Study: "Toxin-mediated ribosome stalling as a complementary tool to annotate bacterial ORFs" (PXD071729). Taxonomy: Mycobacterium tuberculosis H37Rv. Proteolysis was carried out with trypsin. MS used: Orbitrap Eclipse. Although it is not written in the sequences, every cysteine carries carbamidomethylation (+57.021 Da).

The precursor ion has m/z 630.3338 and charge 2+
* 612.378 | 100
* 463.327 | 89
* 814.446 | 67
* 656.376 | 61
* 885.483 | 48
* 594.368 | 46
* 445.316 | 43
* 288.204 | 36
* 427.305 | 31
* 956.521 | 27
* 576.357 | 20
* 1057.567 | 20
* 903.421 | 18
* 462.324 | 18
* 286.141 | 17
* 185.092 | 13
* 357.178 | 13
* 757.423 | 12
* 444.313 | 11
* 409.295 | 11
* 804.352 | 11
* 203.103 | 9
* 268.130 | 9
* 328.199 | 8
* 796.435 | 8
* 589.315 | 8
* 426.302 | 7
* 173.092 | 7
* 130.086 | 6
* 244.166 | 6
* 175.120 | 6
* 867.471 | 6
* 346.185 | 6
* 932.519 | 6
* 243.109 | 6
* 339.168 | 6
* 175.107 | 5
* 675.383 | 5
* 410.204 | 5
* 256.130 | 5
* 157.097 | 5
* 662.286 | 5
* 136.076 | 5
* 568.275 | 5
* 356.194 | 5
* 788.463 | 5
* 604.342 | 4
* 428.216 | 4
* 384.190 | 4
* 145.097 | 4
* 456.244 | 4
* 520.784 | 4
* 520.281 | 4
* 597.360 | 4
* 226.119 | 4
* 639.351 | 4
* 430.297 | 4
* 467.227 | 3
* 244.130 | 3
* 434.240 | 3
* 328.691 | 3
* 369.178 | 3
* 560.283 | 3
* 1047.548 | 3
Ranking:
1. TTTAAGTPGVDLR, probability 99%
Chemical formula: C52H90N16O20 | Monoisotopic mass: 1258.6517 Da | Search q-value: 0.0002 | Neutral mass: 1258.653 Da | Order taken from the database: P8-D11
Explained peaks: a2 = 175.107; y1 = 175.120; b2-H2O = 185.092; b2 = 203.103; int(TAA-H2O) = 226.119; int(TAA) = 244.130; int(GTP) = 256.130; b3-H2O = 286.141; y2 = 288.204; y6++ = 328.691; b4-H2O = 357.178; int(PGVD) = 369.178; b5-H2O = 428.216; y9-H2O++ = 434.240; y11-H2O++ = 520.281; y11-H2O++ iso1 = 520.784; y6-NH3 = 639.351; y6 = 656.376; y7 = 757.423; y8-H2O = 796.435; y8 = 814.446; y9-H2O = 867.471; y9 = 885.483; y10 = 956.521; y11 = 1057.567
Further peaks fit a co-eluting peptide: NPDGSIATQSLR (2+, m/z 629.82): y5 = 604.342; y6 = 675.383; y7 = 788.463; y9 = 932.519; y10 = 1047.548